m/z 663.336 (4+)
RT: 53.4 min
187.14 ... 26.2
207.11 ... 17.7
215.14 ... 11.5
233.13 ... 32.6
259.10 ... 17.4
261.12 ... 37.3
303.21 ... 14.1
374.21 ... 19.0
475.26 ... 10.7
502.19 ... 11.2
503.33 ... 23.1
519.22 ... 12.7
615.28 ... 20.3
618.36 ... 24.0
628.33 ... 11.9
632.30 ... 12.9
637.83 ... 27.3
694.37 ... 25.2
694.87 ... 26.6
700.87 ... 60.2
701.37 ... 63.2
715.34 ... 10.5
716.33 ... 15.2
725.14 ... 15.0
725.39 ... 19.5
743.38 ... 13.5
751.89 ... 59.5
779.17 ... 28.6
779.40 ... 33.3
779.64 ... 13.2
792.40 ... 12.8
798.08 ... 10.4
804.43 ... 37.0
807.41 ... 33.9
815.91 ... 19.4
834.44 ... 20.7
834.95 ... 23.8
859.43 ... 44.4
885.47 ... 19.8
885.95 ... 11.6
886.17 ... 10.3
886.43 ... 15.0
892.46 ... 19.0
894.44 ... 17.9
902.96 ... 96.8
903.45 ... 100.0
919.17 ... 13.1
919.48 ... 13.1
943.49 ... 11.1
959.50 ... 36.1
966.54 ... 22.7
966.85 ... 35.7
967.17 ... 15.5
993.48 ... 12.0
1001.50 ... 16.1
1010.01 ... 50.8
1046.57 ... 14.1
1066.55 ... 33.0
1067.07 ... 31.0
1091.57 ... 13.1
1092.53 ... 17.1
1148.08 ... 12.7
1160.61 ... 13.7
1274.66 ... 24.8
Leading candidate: SGNPYITLSSQDINNK(gg)WDTVRK
Match probability: 0.99
Other contenders: n/a
PTMs: a diglycine remnant of ubiquitin on K16
Theoretical neutral mass: 2649.3147 Da
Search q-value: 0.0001
Protein: Alpha-actinin-3 (Actn3, O88990)
Protein positions: 601-622
Taxon: Mus musculus
Measured neutral mass: 2649.315 Da
Order not shown by the fragments: S1-N3, T19-V20, R21-K22
What each peak is:
187.14: internal IT-28
215.14: internal IT
233.13: internal PY-28
259.10: b3
261.12: internal PY
303.21: y2
374.21: internal PYI
475.26: internal PYIT
502.19: b5-17
503.33: y4
519.22: b5
615.28: b6-17
618.36: y5
632.30: b6
637.83: y9^2
694.37: y10^2
694.87: y10^2 isotope
715.34: b7-18
716.33: b7-17
743.38: y11-17^2
751.89: y11^2
798.08: y19^3
804.43: y6
807.41: y12-17^2
815.91: y12^2
859.43: y13^2
894.44: y14-17^2
902.96: y14^2
959.50: y15^2
1001.50: y16-17^2
1010.01: y16^2
1046.57: y7
1066.55: y17^2
1148.08: y18^2
1160.61: y8
1274.66: y9

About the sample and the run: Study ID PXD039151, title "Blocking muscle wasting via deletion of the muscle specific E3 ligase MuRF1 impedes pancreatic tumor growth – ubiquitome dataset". The sample was prepared from Mus musculus. Tibialis anterior muscles pooled per group (3-6 mice), proteins extracted and trypsin digested, diGly (K-ε-GG) peptides enriched with the PTMScan Ubiquitin Remnant Motif kit, LC-MS/MS on Orbitrap Fusion Lumos. Conditions of this sample: material: tibialis anterior muscle (pooled); extract: diGly (K-ε-GG) ubiquitin remnant peptide enrichment. Digest: trypsin. Mass spectrometer: Orbitrap Fusion Lumos. Fragmentation method: HCD.